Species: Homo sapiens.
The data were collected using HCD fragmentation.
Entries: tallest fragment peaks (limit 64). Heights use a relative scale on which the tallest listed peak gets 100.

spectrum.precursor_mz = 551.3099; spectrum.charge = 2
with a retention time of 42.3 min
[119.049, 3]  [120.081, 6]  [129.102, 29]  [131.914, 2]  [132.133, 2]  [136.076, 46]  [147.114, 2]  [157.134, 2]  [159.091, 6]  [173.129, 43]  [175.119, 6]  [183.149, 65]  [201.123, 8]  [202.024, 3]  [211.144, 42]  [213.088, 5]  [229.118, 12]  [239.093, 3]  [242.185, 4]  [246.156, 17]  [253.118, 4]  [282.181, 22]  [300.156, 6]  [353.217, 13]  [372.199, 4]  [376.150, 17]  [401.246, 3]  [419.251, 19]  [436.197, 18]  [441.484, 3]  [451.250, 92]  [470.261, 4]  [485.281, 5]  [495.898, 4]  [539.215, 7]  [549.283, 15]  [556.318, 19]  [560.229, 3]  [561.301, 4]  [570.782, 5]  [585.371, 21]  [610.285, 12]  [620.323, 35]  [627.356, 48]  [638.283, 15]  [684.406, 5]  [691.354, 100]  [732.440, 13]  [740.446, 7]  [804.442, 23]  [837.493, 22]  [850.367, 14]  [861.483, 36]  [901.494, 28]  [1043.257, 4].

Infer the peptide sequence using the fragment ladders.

The precursor has m/z 551.3099 and charge 2+, which gives a neutral mass of 1100.605 Da.

y fragments, read from the C-terminus, starting with one water and one proton (19.018):
y1 175.119: +156.101 = R
y3 436.197: +261.078 = tentatively C(+57.02) + T, or M(+15.99) + N, order unknown
y4 549.283: +113.086 = L/I
y5 620.323: +71.040 = A
y6 691.354: +71.031 = A
y7 804.442: +113.088 = L/I
y8 901.494: +97.052 = P
From the last y ion to the whole peptide (MH+): 200.12 = tentatively L/I + S, or T + V, order unknown

So far the sequence reads (200.12 Da)PLAAL(261.078 Da)R, with masses in place of the unread parts. Any L could be I.

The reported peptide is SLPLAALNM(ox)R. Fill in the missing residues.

The gap of 200.12 is SL, calculated 200.116.
The gap of 261.078 is NM(ox), calculated 261.078.
Peptide mass: 1100.601 Da (calculated).

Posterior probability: 99%
Peak annotations: y1 +R (175.119); y3 +NM(ox) (436.197); y4 +L (549.283); y5 +A (620.323); y6 +A (691.354); y7 +L (804.442); y8 +P (901.494); y8^2 (451.250); b2 +SL (201.123); y3-CH4SO (372.199); y4-CH4SO (485.281); y5-CH4SO (556.318); y6-CH4SO (627.356); y7-CH4SO (740.446); y8-CH4SO (837.493); y8-CH4SO^2 (419.251); a2 (173.129); int. PLA (282.181); int. PLAA (353.217)